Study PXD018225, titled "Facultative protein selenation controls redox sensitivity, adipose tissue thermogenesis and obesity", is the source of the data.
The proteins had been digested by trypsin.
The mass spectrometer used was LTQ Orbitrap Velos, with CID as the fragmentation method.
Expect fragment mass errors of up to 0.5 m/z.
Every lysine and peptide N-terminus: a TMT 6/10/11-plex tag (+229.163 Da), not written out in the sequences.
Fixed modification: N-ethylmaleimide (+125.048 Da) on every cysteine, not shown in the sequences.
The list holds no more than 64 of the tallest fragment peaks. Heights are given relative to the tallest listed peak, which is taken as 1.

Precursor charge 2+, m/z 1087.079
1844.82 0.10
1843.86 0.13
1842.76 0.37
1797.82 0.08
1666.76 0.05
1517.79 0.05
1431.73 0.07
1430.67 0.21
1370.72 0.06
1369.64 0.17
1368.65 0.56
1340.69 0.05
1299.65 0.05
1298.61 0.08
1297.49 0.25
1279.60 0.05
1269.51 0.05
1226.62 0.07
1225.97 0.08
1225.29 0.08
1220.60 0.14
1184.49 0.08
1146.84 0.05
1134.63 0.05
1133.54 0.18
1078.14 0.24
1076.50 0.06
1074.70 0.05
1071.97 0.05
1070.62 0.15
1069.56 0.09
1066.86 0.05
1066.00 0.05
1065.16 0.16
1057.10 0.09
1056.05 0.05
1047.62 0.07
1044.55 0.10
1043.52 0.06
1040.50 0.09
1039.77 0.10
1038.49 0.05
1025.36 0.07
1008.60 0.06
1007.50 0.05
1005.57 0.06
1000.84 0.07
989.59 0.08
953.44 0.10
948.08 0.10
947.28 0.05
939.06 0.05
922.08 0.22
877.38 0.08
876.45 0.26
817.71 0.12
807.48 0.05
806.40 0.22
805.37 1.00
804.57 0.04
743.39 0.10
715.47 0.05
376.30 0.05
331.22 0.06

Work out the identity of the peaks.
y1 376.30, y5 805.37, y6 876.45, y7 989.59, y8 1076.50, y9 1133.54, y10 1220.60, y12 1430.67, y13 1517.79, y15 1842.76, y15 2+ 922.08, b1 331.22, b4 743.39, b6 953.44, b7 1040.50, b9 1184.49, b10 1297.49, b11 1368.65, b14 1666.76, b15 1797.82, b10-H2O 1279.60, a8 1069.56, a11 1340.69, p-H2O 2+ 1078.14, y5 M+1 806.40, y6 M+1 877.38, y9 M+1 1134.63, b10 M+1 1298.61, b11 M+1 1369.64, y12 M+1 1431.73, y15 M+1 1843.86

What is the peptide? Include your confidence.
TPCSPLSGSLAPSNMK
Probability: 0.99

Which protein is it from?
Antigen peptide transporter 1 (Tap1, P21958), residues 461 to 476.